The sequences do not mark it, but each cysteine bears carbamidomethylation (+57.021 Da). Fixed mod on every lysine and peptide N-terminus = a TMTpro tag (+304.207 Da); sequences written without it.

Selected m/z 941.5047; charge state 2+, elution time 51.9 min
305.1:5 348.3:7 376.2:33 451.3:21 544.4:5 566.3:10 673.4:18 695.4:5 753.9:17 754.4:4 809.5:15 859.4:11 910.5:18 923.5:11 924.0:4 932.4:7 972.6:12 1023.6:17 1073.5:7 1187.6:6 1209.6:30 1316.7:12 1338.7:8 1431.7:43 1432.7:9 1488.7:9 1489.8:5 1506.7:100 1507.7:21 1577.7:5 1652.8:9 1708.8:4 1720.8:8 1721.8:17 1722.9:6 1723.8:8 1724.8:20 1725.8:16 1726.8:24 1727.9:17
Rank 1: APAEGELTNEDK [near certain]
Molecular formula: C68[13C]14H134N16[15N]4O29
Calculated monoisotopic mass: 1880.9977 Da
Backbone bonds with an ion: 9 of 11
Species: Streptomyces formicae
Order taken from the database: P2-A3, G5-E6
Explained peaks: 348.3 a1+; 376.2 b1+; 451.3 y1+; 544.4 b3+; 566.3 y2+; 673.4 b4+; 695.4 y3+; 753.9 y11++; 809.5 y4+; 859.4 b6+; 910.5 y5+; 932.4 parent-H2O++; 972.6 b7+; 1023.6 y6+; 1073.5 b8+; 1187.6 b9+; 1209.6 y8+; 1316.7 b10+; 1338.7 y9+; 1431.7 b11+; 1432.7 b11+ isotope; 1488.7 y11-H2O+; 1506.7 y11+; 1507.7 y11+ isotope

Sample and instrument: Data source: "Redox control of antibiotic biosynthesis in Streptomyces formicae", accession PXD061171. The sample was taken from Streptomyces formicae. Sample conditions: material: whole-cell biomass; medium: SFM agar; time: 5 days growth. The protease here was trypsin. Run on Orbitrap Eclipse, fragmented with CID. MS2 resolution: low (0.5 m/z tolerance).